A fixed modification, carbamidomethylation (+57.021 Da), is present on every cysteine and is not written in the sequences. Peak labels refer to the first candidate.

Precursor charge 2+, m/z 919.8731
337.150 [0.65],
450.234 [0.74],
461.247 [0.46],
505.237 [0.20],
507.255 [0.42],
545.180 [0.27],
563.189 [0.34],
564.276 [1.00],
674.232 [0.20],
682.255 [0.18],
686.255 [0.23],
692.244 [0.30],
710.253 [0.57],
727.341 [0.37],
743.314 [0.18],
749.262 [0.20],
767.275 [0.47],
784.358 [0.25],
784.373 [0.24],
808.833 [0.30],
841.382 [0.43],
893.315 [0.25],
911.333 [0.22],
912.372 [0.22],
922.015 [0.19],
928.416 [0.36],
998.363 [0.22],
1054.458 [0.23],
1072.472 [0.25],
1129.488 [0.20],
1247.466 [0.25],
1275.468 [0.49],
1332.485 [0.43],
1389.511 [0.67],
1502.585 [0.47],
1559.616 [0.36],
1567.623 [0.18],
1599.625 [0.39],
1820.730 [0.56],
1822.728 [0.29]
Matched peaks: {"y7": 564.276, "y5": 450.234, "b17": 1389.511, "y4": 337.150, "b8": 710.253, "b15": 1275.468, "b18": 1502.585, "b9": 767.275, "b16": 1332.485, "y10": 841.382, "y6": 507.255, "y8": 727.341, "y11": 928.416, "b19": 1559.616, "b7": 563.189, "b8-18": 692.244, "b7-18": 545.180, "y13": 1072.472, "a15": 1247.466, "y9": 784.358, "b11-18": 893.315, "y13-18": 1054.458, "b12": 998.363, "b11": 911.333, "b9-18": 749.262, "y14": 1129.488}
Top candidate: GSSGGGCFGGSSGGYGGLGGFG
Conf.: almost certain
Also possible: none close
Modifications: only the fixed ones | Chemical formula: C76H107N23O29S | Monoisotopic mass: 1837.7326 Da | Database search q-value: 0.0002 | Source protein: Keratin, type I cytoskeletal 10 (KRT10, P13645) | Protein's organism: Homo sapiens

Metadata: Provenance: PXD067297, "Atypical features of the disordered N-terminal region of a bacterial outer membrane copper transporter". Taxonomy: Caulobacter vibrioides NA1000. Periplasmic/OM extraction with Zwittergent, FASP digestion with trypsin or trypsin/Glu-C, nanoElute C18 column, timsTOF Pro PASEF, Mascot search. Recorded for this sample: strain: NA1000; medium: PYE. Digestion protease: trypsin. Spectrometer: timsTOF Pro.